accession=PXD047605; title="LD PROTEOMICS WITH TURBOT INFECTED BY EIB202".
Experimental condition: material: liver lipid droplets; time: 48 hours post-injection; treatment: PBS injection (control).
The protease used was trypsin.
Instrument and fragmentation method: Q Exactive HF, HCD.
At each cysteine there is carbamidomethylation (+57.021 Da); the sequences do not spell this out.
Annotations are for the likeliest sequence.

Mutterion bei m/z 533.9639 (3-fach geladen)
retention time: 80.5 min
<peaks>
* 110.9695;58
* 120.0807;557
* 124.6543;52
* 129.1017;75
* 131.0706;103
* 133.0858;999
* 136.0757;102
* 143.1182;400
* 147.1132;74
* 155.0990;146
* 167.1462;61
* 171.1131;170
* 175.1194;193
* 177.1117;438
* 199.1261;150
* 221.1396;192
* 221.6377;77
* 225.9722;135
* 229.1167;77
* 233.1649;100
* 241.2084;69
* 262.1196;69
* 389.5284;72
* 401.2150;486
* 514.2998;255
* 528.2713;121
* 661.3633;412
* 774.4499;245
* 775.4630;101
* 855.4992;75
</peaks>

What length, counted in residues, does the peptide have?
Residues: 14.

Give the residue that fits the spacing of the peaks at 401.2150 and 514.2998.
A difference of 113.0848 is observed; it matches leucine or isoleucine (L/I), residue mass 113.0841.

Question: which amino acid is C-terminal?
R = arginine.

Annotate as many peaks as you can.
- 175.1194: y1 +R
- 401.2150: y3 +PE
- 514.2998: y4 +I
- 661.3633: y5 +F
- 774.4499: y6 +L
- 171.1131: b2 +GL
- 528.2713: b5 +EDL
- 143.1182: a2
- 229.1167: internal DL
- 120.0807: immonium F

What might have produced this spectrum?
GLEDLGLQLFIPER - 0.99

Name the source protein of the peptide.
Alanine--glyoxylate aminotransferase (SMAX5B_005787, A0A2U9BJZ0), residues 358 to 371 (not unique: other genes encoding it, 1).